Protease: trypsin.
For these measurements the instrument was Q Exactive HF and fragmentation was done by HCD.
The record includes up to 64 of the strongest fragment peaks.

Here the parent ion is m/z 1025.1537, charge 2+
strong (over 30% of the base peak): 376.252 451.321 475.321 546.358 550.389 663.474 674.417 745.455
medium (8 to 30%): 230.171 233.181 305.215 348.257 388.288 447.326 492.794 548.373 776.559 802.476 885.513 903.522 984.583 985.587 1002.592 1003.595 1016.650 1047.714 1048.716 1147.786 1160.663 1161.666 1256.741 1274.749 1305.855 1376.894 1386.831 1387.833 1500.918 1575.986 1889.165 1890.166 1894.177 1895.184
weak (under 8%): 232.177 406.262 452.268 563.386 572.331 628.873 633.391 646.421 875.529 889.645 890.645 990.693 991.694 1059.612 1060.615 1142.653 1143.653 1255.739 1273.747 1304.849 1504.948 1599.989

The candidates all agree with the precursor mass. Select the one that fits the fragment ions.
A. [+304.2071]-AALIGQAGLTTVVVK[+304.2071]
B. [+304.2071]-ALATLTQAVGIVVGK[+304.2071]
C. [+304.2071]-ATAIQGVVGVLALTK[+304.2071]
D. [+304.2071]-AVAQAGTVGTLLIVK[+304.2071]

Answer: D

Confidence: 0.99
Interpreted peaks: 451.321 is y1; 376.252 is b1; 550.389 is y2; 475.321 is b2; 674.417 is b4; 546.358 is b3; 663.474 is y3; 745.455 is b5; 305.215 is intact tag; 903.522 is b7; 776.559 is y4; 1047.714 is y7; 1003.595 is b8+i; 1002.592 is b8; 348.257 is a1; 802.476 is b6; 985.587 is b8-H2O+i; 1161.666 is b10+i; 447.326 is a2; 984.583 is b8-H2O; 885.513 is b7-H2O; 1160.663 is b10; 1386.831 is b12; 890.645 is y5+i; 889.645 is y5; 1060.615 is b9+i; 1059.612 is b9; 646.421 is a4; 1304.849 is y10; 1273.747 is b11; 1143.653 is b10-H2O+i; 1142.653 is b10-H2O; 1255.739 is b11-H2O; 991.694 is y6+i; 990.693 is y6; 875.529 is a7